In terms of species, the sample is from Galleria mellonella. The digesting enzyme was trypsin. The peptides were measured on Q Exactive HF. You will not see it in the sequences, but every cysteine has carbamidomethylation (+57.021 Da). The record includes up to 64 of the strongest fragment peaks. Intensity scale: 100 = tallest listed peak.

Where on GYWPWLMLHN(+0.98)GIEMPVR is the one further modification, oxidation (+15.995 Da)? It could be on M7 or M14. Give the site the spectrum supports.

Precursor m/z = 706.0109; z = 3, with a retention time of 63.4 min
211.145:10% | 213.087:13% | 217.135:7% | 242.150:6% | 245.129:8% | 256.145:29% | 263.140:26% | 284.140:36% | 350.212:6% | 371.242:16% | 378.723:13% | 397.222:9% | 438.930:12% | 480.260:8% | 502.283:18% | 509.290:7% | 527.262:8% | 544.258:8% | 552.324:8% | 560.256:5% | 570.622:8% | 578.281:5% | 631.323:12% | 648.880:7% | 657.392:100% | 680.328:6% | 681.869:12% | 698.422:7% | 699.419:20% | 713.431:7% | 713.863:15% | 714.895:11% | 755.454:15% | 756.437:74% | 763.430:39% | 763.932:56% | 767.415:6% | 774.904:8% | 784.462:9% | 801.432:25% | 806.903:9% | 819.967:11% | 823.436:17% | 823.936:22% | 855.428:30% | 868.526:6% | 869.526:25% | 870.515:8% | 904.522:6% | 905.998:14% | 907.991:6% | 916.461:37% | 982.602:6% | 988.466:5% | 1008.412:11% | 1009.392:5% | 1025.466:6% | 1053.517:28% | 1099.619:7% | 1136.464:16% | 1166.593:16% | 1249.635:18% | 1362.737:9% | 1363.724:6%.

The ion evidence from y7 at 801.432, y8 at 916.461 and y9 at 1053.517 matches a modified M7 and not a modification on M14. With the modification at M7, the peptide reads GYWPWLM(+15.99)LHN(+0.98)GIEMPVR.

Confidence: firm
Assigned peaks: 371.24 (y3) | 502.28 (y4) | 631.32 (y5) | 801.43 (y7) | 916.46 (y8) | 1053.52 (y9) | 527.26 (y9²⁺) | 1166.59 (y10) | 713.86 (y12²⁺) | 806.90 (y13²⁺) | 855.43 (y14²⁺) | 570.62 (y14³⁺) | 1249.64 (y11-CH4SO) | 681.87 (y12-CH4SO²⁺) | 774.90 (y13-CH4SO²⁺) | 823.44 (y14-CH4SO²⁺) | 397.22 (int. PWL) | 544.26 (int. PWLM(+15.99)) | 823.94 (y14-CH4SO²⁺ isotope)